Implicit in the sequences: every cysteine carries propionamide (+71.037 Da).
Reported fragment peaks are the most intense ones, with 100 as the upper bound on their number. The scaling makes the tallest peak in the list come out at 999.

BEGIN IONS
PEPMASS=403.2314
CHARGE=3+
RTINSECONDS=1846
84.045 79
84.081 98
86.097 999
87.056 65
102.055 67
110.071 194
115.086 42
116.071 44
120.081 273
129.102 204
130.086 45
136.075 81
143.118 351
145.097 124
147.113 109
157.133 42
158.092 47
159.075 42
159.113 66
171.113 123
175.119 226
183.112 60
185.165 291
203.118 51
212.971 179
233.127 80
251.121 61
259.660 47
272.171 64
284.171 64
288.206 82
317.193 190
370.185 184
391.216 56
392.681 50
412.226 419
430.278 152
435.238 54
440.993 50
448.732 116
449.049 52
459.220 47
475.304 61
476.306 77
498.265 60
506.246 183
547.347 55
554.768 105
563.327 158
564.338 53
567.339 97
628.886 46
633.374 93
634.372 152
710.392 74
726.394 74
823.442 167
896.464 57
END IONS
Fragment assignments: {"y1": 175.119, "y2": 272.171, "y3": 435.238, "y4": 563.327, "y5": 726.394, "y6": 823.442, "y6++": 412.226, "y8++": 498.265, "y1-NH3": 158.092, "a2": 185.165, "imm. K-NH3": 84.081, "imm. L/I": 86.097, "imm. Y": 136.075}
Proposed sequence: LVTAPYKYPR
Confidence: 0.99
Also possible: nothing close
Molecular formula: C58H90N14O14
Error: -3.1 ppm
Explained intensity: 38%
Cleavages seen: 7 of 9
Measured neutral mass: 1206.672 Da

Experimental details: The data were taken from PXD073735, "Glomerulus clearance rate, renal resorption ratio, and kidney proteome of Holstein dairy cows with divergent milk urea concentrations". Sample: Bos taurus. Recorded for this sample: strain: German Holstein; material: kidney cortex and medulla; medium: total mixed ration, 15% crude protein. Proteins were digested with trypsin. Instrument for these spectra: Q Exactive HF.